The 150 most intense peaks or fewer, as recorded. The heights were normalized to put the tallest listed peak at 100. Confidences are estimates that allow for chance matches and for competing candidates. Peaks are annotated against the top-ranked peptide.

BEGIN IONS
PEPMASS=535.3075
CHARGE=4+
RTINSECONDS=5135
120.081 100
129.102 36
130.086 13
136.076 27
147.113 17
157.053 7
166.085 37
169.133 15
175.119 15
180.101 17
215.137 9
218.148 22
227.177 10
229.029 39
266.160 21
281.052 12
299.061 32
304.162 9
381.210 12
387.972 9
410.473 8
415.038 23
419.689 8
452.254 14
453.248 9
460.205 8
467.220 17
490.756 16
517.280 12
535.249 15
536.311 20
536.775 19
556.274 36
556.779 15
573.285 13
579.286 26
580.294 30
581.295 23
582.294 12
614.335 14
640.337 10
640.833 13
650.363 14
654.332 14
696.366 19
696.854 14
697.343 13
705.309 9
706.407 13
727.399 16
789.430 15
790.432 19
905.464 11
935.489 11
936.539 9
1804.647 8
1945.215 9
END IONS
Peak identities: 175.119 [y1 +R]; 304.162 [y2 +E]; 467.220 [y3 +Y]; 935.489 [y7]; 706.407 [y11²⁺]; 215.137 [b2 +TL]; 614.335 [b5 +RDQ]; 727.399 [b6 +L]; 936.539 [b8-NH3]; 136.076 [Y immonium]
Proposed peptides:
1. TLRDQLLLLHNQLLYER 90%
Chemical formula: C96H160N28O27
Theoretical neutral mass: 2137.2008 Da
Error: +0.1 ppm
Explained intensity: 14%
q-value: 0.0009
Source protein: Hamartin (TSC1, Q92574)
Organism: Homo sapiens
Measured neutral mass: 2137.201 Da
Order not fixed by the main ion series: T1-L2, R3-Q5, L7-H10, N11-L14

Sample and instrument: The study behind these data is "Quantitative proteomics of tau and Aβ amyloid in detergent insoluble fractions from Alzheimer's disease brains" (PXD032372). This sample is of Homo sapiens origin. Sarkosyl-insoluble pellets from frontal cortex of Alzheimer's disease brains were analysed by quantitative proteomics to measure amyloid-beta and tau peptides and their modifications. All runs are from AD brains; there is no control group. Sample details: material: frontal cortex; clinical group: Alzheimer's disease. Protease for the digest: trypsin. Fragmentation by HCD; spectra measured on Orbitrap Eclipse.